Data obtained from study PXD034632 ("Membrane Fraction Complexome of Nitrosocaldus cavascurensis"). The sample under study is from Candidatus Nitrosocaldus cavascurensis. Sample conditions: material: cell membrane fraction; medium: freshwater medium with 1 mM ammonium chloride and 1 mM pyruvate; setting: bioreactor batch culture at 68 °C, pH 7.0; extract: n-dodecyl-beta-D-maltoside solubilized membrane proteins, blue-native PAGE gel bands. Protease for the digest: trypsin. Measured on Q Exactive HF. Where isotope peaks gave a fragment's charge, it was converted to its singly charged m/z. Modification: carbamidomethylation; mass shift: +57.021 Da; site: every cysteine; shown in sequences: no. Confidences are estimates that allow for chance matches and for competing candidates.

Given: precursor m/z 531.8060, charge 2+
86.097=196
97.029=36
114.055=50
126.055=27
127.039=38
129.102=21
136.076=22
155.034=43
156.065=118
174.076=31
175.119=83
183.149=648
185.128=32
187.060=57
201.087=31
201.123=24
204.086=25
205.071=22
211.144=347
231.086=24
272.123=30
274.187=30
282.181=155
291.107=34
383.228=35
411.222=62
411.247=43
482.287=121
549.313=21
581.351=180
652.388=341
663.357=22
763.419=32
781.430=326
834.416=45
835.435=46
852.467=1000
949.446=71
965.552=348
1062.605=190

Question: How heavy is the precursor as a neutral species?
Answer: 1061.597 Da, found by subtracting 1.00728 from the m/z and multiplying the difference by 2.

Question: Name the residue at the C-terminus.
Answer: R, that is, arginine.

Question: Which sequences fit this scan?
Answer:
1. PLAEAVAHVR, 99%

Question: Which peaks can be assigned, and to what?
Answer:
175.119 → y1
274.187 → y2
411.247 → y3
482.287 → y4
581.351 → y5
652.388 → y6
781.430 → y7
852.467 → y8
965.552 → y9
211.144 → b2
282.181 → b3
411.222 → b4
763.419 → y7-H2O
835.435 → y8-NH3
183.149 → a2
383.228 → a4
1062.605 → precursor
185.128 → int LA
201.087 → int AE
272.123 → int AEA
86.097 → imm L/I

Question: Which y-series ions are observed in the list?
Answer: y1, y2, y3, y4, y5, y6, y7, y8 and y9.

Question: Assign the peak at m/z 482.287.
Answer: The ion y4 gives the peak at m/z 482.287; it corresponds to the last 4 residues (AHVR), charge 1+.